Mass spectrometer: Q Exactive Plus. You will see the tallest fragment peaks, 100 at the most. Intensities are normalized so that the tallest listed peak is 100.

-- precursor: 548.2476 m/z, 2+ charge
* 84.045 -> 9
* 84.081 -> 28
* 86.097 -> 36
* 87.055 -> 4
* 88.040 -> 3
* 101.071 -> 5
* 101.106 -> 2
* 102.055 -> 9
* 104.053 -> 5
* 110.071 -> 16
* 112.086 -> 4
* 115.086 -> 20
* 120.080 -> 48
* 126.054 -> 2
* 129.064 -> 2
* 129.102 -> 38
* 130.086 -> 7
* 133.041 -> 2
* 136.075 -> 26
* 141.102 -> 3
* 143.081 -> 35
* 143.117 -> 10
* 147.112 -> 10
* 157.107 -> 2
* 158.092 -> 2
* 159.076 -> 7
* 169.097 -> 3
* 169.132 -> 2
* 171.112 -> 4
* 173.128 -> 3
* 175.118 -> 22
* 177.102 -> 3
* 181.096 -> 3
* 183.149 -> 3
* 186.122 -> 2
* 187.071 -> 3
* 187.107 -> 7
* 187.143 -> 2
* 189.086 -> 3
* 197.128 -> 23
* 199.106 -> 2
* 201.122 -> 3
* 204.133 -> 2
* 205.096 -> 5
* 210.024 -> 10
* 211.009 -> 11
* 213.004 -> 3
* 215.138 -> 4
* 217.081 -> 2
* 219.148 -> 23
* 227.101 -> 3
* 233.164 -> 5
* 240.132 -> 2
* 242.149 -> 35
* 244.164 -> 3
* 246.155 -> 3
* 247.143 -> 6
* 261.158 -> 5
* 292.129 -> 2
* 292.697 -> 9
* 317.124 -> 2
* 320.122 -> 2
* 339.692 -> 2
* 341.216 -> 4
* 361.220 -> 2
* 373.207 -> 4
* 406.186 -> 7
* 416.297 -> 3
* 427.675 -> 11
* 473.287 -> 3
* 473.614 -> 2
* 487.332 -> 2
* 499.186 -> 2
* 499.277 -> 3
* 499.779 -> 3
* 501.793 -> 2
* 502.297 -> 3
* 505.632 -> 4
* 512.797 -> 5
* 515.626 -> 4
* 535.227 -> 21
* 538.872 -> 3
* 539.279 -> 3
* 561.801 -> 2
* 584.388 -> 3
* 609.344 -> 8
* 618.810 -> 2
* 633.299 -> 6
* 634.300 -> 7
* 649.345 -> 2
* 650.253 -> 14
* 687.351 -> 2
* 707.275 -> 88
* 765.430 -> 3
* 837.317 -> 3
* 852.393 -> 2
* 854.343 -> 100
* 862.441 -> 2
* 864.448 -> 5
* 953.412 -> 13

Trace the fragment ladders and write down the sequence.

Precursor m/z 548.2476 at 2+ works out to 1094.481 Da neutral mass.

Reading from the C-terminal end, the y series starts at water plus a proton (19.018):
y1 175.118: +156.100 = R
y2 246.155: +71.037 = A
y3 406.186: +160.031 = C(+57.02)
y4 535.227: +129.041 = E
y5 650.253: +115.026 = D
y6 707.275: +57.022 = G
y7 854.343: +147.068 = F
y8 953.412: +99.069 = V
Between the last y ion and the whole peptide (MH+): 142.08 = tentatively A + A

With a proton (1.007) as the starting point, the b ladder from the N-terminus reads:
b2 143.081: +142.074 = tentatively A + A
b3 242.149: +99.068 = V

Sequence with mass gaps: <142.074>VFGDEC[Carbamidomethyl]AR.

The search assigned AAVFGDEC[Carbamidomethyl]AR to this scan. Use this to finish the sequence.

Gap 142.074 -> AA (142.074)
Peptide mass: 1094.481 Da (calculated).

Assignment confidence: firm
What each peak is: 175.118 y1 +R, 246.155 y2 +A, 406.186 y3 +C[Carbamidomethyl], 535.227 y4 +E, 650.253 y5 +D, 707.275 y6 +G, 854.343 y7 +F, 427.675 y7^2+, 953.412 y8 +V, 143.081 b2 +AA, 242.149 b3 +V, 157.107 y1-18, 158.092 y1-17, 837.317 y7-17, 115.086 a2, 143.117 int AV-28, 171.112 int AV, 177.102 int FG-28, 205.096 int FG, 219.148 int VF-28, 247.143 int VF, 320.122 int FGD, 84.045 imm(E-18), 88.040 imm(D), 102.055 imm(E), 112.086 imm(R-17), 120.080 imm(F), 133.041 imm(C(cam))